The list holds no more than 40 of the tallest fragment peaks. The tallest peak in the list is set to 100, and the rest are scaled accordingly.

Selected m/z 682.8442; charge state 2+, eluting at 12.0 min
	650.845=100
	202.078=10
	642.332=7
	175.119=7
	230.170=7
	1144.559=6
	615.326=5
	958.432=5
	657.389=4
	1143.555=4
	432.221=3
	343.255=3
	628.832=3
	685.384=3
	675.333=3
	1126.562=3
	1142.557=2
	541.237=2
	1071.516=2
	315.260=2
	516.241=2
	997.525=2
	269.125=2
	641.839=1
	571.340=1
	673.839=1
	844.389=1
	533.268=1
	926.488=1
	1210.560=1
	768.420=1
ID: (+229.16)-LNNNM(+15.99)TGAER
P(correct): 0.65
Other candidates: (+229.16)-LNNNM(+15.99)SAAER 0.25
Assigned peaks (top candidate):
175.12  y1
432.22  y4
533.27  y5
343.26  b1
571.34  b3
685.38  b4
516.24  y5-NH3
844.39  y8-CH4SO
958.43  y9-CH4SO
768.42  b5-CH4SO
926.49  b7-CH4SO
997.53  b8-CH4SO
1126.56  b9-CH4SO
315.26  a1
657.39  a4
650.85  p-CH4SO++
673.84  p-H2O++
230.17  tag ion

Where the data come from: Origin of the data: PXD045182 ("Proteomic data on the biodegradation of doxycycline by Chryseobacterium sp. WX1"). Source organism: Chryseobacterium sp. P567. Sample conditions: strain: WX1; material: cells; time: 24 h; medium: doxycycline degradation medium. The proteins were cleaved with trypsin. Fragmentation: HCD; instrument: Orbitrap Exploris 480.